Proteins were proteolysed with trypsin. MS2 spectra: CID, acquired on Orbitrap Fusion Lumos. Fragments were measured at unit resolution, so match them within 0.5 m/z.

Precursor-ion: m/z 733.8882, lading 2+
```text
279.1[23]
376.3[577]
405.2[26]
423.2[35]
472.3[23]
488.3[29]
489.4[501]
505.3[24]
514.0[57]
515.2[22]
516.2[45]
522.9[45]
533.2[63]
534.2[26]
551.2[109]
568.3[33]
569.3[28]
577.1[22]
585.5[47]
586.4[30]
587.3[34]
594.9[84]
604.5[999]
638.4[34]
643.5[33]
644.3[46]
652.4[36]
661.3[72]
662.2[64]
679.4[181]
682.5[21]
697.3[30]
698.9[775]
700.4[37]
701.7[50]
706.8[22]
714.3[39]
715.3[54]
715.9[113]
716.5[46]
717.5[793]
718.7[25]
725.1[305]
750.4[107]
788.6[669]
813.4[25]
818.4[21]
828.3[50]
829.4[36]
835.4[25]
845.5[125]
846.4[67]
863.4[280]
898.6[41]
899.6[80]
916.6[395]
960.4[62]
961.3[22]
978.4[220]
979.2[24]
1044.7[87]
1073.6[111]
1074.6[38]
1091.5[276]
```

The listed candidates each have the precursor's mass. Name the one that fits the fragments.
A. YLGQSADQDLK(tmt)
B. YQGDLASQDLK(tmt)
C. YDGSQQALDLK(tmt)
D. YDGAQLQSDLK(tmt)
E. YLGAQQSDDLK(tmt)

The answer is YDGSQQALDLK(tmt), option C.

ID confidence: confident
Peak assignments: [(279.1, "b2"), (376.3, "y1"), (405.2, "b4-H2O"), (423.2, "b4"), (489.4, "y2"), (522.9, "y7++"), (533.2, "b5-H2O"), (551.2, "b5"), (594.9, "y9++"), (604.5, "y3"), (652.4, "y10++"), (661.3, "b6-H2O"), (679.4, "b6"), (717.5, "y4"), (718.7, "y4 13C"), (725.1, "precursor-H2O++"), (750.4, "b7"), (788.6, "y5"), (845.5, "b8-H2O"), (863.4, "b8"), (898.6, "y6-H2O"), (899.6, "y6-NH3"), (916.6, "y6"), (960.4, "b9-H2O"), (978.4, "b9"), (1044.7, "y7"), (1073.6, "b10-H2O"), (1091.5, "b10")]